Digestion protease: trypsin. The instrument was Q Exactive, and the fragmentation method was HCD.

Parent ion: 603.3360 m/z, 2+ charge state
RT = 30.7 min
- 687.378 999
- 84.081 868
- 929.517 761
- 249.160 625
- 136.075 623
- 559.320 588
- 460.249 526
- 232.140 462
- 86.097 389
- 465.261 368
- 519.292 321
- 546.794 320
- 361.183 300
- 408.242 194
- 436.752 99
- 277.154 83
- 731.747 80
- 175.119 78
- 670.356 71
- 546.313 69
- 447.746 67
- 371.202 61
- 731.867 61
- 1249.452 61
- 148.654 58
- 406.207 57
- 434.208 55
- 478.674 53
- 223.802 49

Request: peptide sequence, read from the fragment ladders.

Neutral mass 1204.657 Da (precursor m/z 603.3360, 2+).

Take water plus a proton (19.018) as the start and read the y series from the C-terminus:
y1 175.119: +156.101 = R
y2 232.140: +57.021 = G
y3 361.183: +129.043 = E
y4 460.249: +99.066 = V
y5 559.320: +99.071 = V
y6 687.378: +128.058 = Q
y? 929.517: +242.139 = a gap (could be E + L/I, or K + N, in either order)
Last y -> MH+ (whole peptide): 276.15 = a gap (could be L/I + Y, in either order)

In the b series, reading runs from the N-terminus and begins at a proton (1.007):
b2 277.154: +276.147 = a gap (could be L/I + Y, in either order)
b? 519.292: +242.138 = a gap (could be E + L/I, or K + N, in either order)

Together the steps give {276.147}{242.138}QVVEGR, with each open stretch written as its mass.

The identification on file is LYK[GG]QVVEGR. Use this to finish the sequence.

LY weighs 276.147, for the gap of 276.147.
K[GG] weighs 242.138, for the gap of 242.138.
Whole peptide: calculated 1204.656 Da, measured 1204.657.

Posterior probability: 99%
Peak assignments: [(86.097, "immonium L/I"), (136.075, "immonium Y"), (175.119, "y1"), (232.140, "y2"), (249.160, "a2"), (277.154, "b2"), (361.183, "y3"), (371.202, "K[GG]Q internal"), (406.207, "YK[GG] internal"), (460.249, "y4"), (465.261, "y7^2+"), (519.292, "b3"), (546.794, "y8^2+"), (559.320, "y5"), (670.356, "y6-NH3"), (687.378, "y6"), (929.517, "y7")]